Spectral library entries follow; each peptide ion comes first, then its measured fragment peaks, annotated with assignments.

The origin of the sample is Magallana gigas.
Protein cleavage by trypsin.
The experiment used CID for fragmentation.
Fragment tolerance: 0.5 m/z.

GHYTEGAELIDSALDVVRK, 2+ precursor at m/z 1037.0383
501.48	307	y_4
588.33	113	b_5
616.51	100	y_5
716.34	138	b_7
729.53	83	y_6
759.55	86	?
845.38	214	b_8
887.62	999	y_8
888.64	377	y_8 isotope
939.98	181	y_17++
940.73	343	?
958.48	259	b_9
959.49	113	b_9 isotope
964.06	176	b_18++
964.72	217	?
973.01	113	?
973.67	141	?
1002.57	416	y_9
1003.75	159	y_9 isotope
1019.48	517	?
1020.23	385	?
1028.30	216	precursor-H2O++
1071.54	313	b_10
1072.53	173	b_10 isotope
1115.63	223	y_10
1116.63	122	y_10 isotope
1186.53	644	b_11
1187.52	304	b_11 isotope
1228.74	241	y_11
1229.71	117	y_11 isotope
1357.75	161	y_12
1358.80	105	y_12 isotope
1457.62	130	b_14
1485.79	298	y_14
1486.79	176	y_14 isotope
1572.63	339	b_15
1573.70	263	b_15 isotope
1715.83	97	y_16
1716.88	88	y_16 isotope
1770.73	112	b_17
Estimated confidence: very high, 99%

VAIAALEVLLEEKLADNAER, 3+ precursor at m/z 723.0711
489.37	214	y_4
539.34	67	b_6
578.93	49	y_10-H2O++
587.87	182	y_10++
604.41	100	y_5
644.42	246	y_11++
666.57	227	y_18+++
668.51	61	b_7
675.42	242	y_6
686.29	57	?
690.48	91	b_13++ or y_19+++
700.98	133	y_12++
704.33	132	?
705.35	123	?
706.42	46	?
709.04	49	?
710.05	49	?
710.97	111	?
712.39	63	?
713.60	108	?
747.01	152	b_14++
750.55	136	y_13++
767.32	96	b_8
782.40	78	b_15++
788.44	86	y_7
798.97	46	?
815.01	316	y_14++
840.23	65	b_16++
850.51	39	?
868.14	59	?
871.51	370	y_15++
880.42	120	b_9
907.15	513	y_16++
942.68	720	y_17++
943.84	40	?
993.47	110	b_10
999.17	999	y_18++
1034.50	100	y_19++
1122.57	37	b_11
1251.51	58	?
Estimated confidence: very high, 99%

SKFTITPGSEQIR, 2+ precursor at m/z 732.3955
363.29	47	b_3
416.39	43	y_3
444.33	39	y_8++
464.41	88	b_4
559.43	119	b_5-H2O
577.44	296	b_5
578.39	45	b_5 isotope
624.87	45	y_11++
632.33	40	y_5
642.42	41	?
660.46	219	b_6-H2O
661.50	47	?
669.84	46	?
671.53	43	y_6-H2O
678.44	308	b_6
679.39	75	b_6 isotope
687.29	49	?
688.43	76	?
689.44	123	y_6
696.28	45	?
700.23	108	?
701.15	76	?
705.00	39	?
710.52	109	?
713.65	116	?
714.44	283	?
715.18	179	?
720.07	48	?
722.68	147	?
723.62	576	precursor-H2O++
786.51	999	y_7
787.47	241	y_7 isotope
887.51	901	y_8
888.57	263	y_8 isotope
1000.54	193	y_9
1001.74	74	y_9 isotope
1101.57	213	y_10
1102.71	111	y_10 isotope
1248.67	261	y_11
1249.75	113	y_11 isotope
Estimated confidence: very high, 99%

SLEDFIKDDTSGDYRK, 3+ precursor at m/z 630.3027
201.08	29	b_2
338.24	35	?
363.40	38	y_6++
413.94	139	y_7++
466.34	129	y_3
471.49	63	y_8++
529.00	44	y_9++
557.88	145	y_14-H2O+++
563.90	157	y_14+++
574.08	22	?
581.28	28	y_4
593.04	110	y_10++
601.52	57	y_15+++
612.90	54	?
618.62	76	?
620.81	41	?
621.45	37	y_5-NH3
638.37	21	y_5
646.37	21	?
649.61	69	y_11++
705.32	22	b_6
714.20	24	?
723.14	190	y_12++
725.46	69	y_6
730.36	21	?
762.84	28	?
771.79	65	?
780.55	267	y_13++
781.15	149	?
826.68	43	?
827.59	36	?
836.22	369	y_14-H2O++
845.23	999	y_14++
872.16	58	b_15++
881.22	25	?
941.54	27	y_8
948.59	23	b_8
1063.49	66	b_9
1064.60	27	b_9 isotope
1223.48	22	?
Estimated confidence: very high, 99%